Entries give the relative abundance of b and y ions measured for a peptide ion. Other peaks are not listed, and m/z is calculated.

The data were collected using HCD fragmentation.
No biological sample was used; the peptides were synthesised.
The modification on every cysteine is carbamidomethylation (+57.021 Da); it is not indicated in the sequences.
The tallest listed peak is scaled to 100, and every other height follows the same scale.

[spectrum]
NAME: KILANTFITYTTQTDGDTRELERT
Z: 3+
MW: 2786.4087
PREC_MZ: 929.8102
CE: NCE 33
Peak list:
242.186;23 b2
276.167;23 y2
355.270;21 b3
402.222;10 y6++
426.307;17 b4
452.746;94 y7++
518.293;9 y4
538.770;100 y9++
596.284;12 y10++
641.398;5 b6
646.807;4 y11++
647.336;7 y5
710.837;7 y12++
761.361;17 y13++
803.437;9 y6
811.884;23 y14++
893.416;51 y15++
901.551;5 b8
904.485;57 y7
943.940;78 y16++
1000.482;65 y17++
1074.016;67 y18++
1076.533;55 y9
1124.540;53 y19++
1181.562;70 y20++
1217.080;77 y21++
1273.622;97 y22++
1330.164;19 y23++

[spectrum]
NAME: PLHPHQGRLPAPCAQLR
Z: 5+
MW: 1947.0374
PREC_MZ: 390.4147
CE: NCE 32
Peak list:
175.119;62 y1
211.144;14 b2
288.203;58 y2
291.661;10 b5++
308.503;12 b8+++
346.198;27 b9+++
348.203;32 b3
378.549;38 b10+++
384.201;3 b7++
402.228;84 b11+++
416.262;49 y3
462.252;17 b8++
487.299;45 y4
518.794;32 b9++
534.288;3 y14+++
567.320;15 b10++
582.315;6 b5
602.839;100 b11++
647.329;11 y5
731.380;4 b13++

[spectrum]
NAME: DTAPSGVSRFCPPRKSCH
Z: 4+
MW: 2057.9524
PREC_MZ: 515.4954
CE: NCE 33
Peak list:
156.077;42 y1
217.082;14 b2
288.119;1 b3
316.107;1 y2
403.139;1 y3
441.224;2 y7++
510.249;3 b14+++
529.926;3 y13+++
552.947;1 b15+++
558.937;17 y14+++
591.287;100 y15+++
614.967;31 y16+++
716.340;2 y11++
794.385;6 y13++
837.901;19 y14++
881.441;1 y7
886.428;2 y15++

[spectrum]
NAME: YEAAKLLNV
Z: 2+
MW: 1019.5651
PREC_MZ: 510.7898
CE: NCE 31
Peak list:
118.086;18 y1
232.129;18 y2
293.113;98 b2
364.150;22 b3
435.187;8 b4
458.297;4 y4
563.282;6 b5
586.392;24 y5
657.429;20 y6
676.366;15 b6
728.466;100 y7
789.451;14 b7
857.509;29 y8
903.493;6 b8

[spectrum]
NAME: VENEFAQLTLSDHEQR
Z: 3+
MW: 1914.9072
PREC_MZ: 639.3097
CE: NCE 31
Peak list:
175.119;13 y1
229.118;73 b2
285.143;4 y4++
303.178;22 y2
343.161;17 b3
386.173;10 y6++
432.220;5 y3
442.715;4 y7++
472.204;6 b4
493.239;20 y8++
549.781;18 y9++
569.279;36 y4
613.810;16 y10++
649.328;52 y11++
684.306;17 y5
722.863;44 y12++
771.338;55 y6
787.384;18 y13++
844.405;50 y14++
884.422;43 y7
908.927;17 y15++
985.470;100 y8
1098.554;44 y9
1226.612;17 y10
1297.650;16 y11

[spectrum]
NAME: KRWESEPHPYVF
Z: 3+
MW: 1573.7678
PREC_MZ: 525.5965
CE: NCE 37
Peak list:
166.086;100 y1
265.155;7 y2
408.704;7 b6++
428.218;26 y3
457.230;11 b7++
525.759;97 b8++
574.286;16 b9++
655.817;16 b10++
705.352;6 b11++
816.400;29 b6
913.453;10 b7
1050.512;28 b8

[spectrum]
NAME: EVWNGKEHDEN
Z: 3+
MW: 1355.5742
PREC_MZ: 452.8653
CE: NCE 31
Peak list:
133.061;100 y1
229.118;12 b2
262.103;14 y2
377.130;7 y3
386.167;3 y6++
414.678;63 y7++
471.699;100 y8++
514.189;31 y4
564.739;90 y9++
614.273;5 y10++
643.232;24 y5
771.327;10 y6
828.348;70 y7
942.391;45 y8

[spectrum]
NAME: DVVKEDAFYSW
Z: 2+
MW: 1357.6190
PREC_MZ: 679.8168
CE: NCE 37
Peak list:
205.097;100 y1
215.103;28 b2
292.129;86 y2
314.171;8 b3
379.190;1 b7++
442.266;2 b4
455.193;1 y3
534.256;1 b9++
571.309;7 b5
622.303;1 y10++
686.336;7 b6
757.373;9 b7
904.441;6 b8
1045.463;1 y8
1067.504;1 b9
1144.531;1 y9

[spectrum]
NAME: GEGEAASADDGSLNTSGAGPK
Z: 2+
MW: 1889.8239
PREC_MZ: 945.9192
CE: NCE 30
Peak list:
147.113;2 y1
187.071;24 b2
244.093;16 b3
244.166;6 y2
301.187;23 y3
372.224;8 y4
373.135;13 b4
429.246;17 y5
444.173;16 b5
515.210;15 b6
516.278;21 y6
602.242;8 b7
617.325;19 y7
673.279;2 b8
688.818;2 y15++
724.337;3 y16++
731.368;27 y8
788.306;3 b9
844.452;18 y9
903.333;3 b10
931.484;12 y10
988.506;41 y11
1103.533;34 y12
1160.470;2 b13
1218.560;61 y13
1289.597;53 y14
1376.629;100 y15
1447.666;43 y16
1518.703;14 y17

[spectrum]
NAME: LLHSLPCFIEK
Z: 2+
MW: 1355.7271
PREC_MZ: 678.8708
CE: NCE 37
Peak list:
147.113;46 y1
227.175;8 b2
276.155;35 y2
364.234;52 b3
389.239;24 y3
451.266;26 b4
536.308;23 y4
564.350;16 b5
565.787;21 y9++
696.339;14 y5
793.391;100 y6
821.434;7 b7
906.475;20 y7
968.502;8 b8
993.507;34 y8
1130.566;5 y9

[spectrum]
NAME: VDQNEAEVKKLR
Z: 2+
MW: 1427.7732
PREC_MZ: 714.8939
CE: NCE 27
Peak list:
175.119;13 y1
215.103;6 b2
288.203;12 y2
343.161;12 b3
416.298;17 y3
457.204;8 b4
543.817;14 y9++
544.393;20 y4
586.247;11 b5
607.846;100 y10++
643.461;16 y5
665.360;50 y11++
772.504;15 y6
786.326;7 b7
843.541;42 y7
885.395;4 b8
972.584;16 y8
1086.627;23 y9
1141.585;4 b10
1254.669;8 b11

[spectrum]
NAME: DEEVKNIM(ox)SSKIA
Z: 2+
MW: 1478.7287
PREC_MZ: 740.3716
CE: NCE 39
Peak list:
203.139;10 y2
245.077;100 b2
331.234;7 y3
374.119;83 b3
418.266;3 y4
473.188;16 b4
504.281;2 y9++
505.298;4 y5
601.283;4 b5
652.333;3 y6
715.326;19 b6
765.417;2 y7
828.410;10 b7
879.460;2 y8
975.445;2 b8
1007.555;2 y9
1149.509;1 b10

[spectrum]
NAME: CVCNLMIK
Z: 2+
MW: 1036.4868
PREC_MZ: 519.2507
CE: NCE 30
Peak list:
147.113;23 y1
260.106;21 b2
260.197;13 y2
389.701;3 y6++
391.237;12 y3
420.137;5 b3
439.235;3 y7++
504.321;5 y4
534.180;3 b4
618.364;14 y5
647.264;8 b5
778.395;100 y6
877.463;14 y7
891.389;1 b7

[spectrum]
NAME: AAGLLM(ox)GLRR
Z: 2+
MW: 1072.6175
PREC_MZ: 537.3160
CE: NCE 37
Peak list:
143.081;35 b2
175.119;100 y1
200.103;90 b3
313.187;50 b4
324.684;3 y5++
331.220;4 y2
381.226;7 y6++
426.271;14 b5
437.768;4 y7++
444.304;3 y3
466.279;13 y8++
501.326;23 y4
501.797;7 y9++
648.361;7 y5
761.445;5 y6
899.513;8 b9
931.551;3 y8